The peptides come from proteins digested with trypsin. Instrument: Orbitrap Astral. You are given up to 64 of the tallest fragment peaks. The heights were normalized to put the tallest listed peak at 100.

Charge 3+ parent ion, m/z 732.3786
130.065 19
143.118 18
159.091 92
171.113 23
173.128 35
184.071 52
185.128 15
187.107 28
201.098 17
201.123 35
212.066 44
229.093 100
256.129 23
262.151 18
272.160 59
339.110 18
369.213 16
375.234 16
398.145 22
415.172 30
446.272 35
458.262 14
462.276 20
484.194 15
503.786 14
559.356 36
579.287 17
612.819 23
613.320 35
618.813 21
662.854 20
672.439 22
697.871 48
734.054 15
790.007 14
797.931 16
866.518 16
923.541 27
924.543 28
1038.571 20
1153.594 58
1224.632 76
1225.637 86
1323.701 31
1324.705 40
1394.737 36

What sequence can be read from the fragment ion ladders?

The 3+ precursor at m/z 732.3786 corresponds to a neutral mass of 2194.114 Da.

From the C-terminus, the y series, with water plus one proton (19.018) as its origin:
y2 262.151: +243.133 = a gap that may be D + K, or R + S (this step gives no order)
y3 375.234: +113.083 = L/I
y4 446.272: +71.038 = A
y5 559.356: +113.084 = L/I
y6 672.439: +113.083 = L/I
y8 866.518: +194.079 = a gap that may be G + H (this step gives no order)
y9 923.541: +57.023 = G
y10 1038.571: +115.030 = D
y11 1153.594: +115.023 = D
y12 1224.632: +71.038 = A
y13 1323.701: +99.069 = V
y14 1394.737: +71.036 = A
Remaining mass between the last y ion and MH+: 800.38 = an open gap

Start at 1.007 (a proton) and follow the b series from the N-terminus:
b2 229.093: +228.086 = a gap that may be M + P, or N + N (this step gives no order)
b3 415.172: +186.079 = W

Given the precursor mass, the b ion at 415.172 and the y ion at 1394.737 break bonds that are 386.22 apart: an open gap

So far the sequence reads [228.086]W[386.22]AVADDG[194.079]LLAL[243.133], with masses in place of the unread parts. Leu and Ile weigh the same, so both are written L.

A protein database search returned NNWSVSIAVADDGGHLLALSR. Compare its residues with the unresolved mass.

NN weighs 228.086, for the gap of 228.086.
SVSI weighs 386.217, for the gap of 386.22.
GH weighs 194.080, for the gap of 194.079.
SR weighs 243.133, for the gap of 243.133.
Peptide mass: 2194.113 Da (calculated).

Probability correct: 99%
Peaks accounted for: 143.118 = int. AV-CO; 159.091 = W immonium; 171.113 = int. AV; 173.128 = int. SI-CO; 185.128 = int. IA; 187.107 = int. SV; 201.098 = a_2+; 201.123 = int. SI; 212.066 = b_2-NH3+; 229.093 = b_2+; 262.151 = y_2+; 272.160 = int. SIA; 375.234 = y_3+; 398.145 = b_3-NH3+; 415.172 = b_3+; 446.272 = y_4+; 462.276 = y_9++; 484.194 = b_4-H2O+; 559.356 = y_5+; 612.819 = y_12++; 613.320 = y_12++ 13C; 672.439 = y_6+; 697.871 = y_14++; 797.931 = y_16++; 866.518 = y_8+; 923.541 = y_9+; 924.543 = y_9+ 13C; 1038.571 = y_10+; 1153.594 = y_11+; 1224.632 = y_12+; 1225.637 = y_12+ 13C; 1323.701 = y_13+; 1324.705 = y_13+ 13C; 1394.737 = y_14+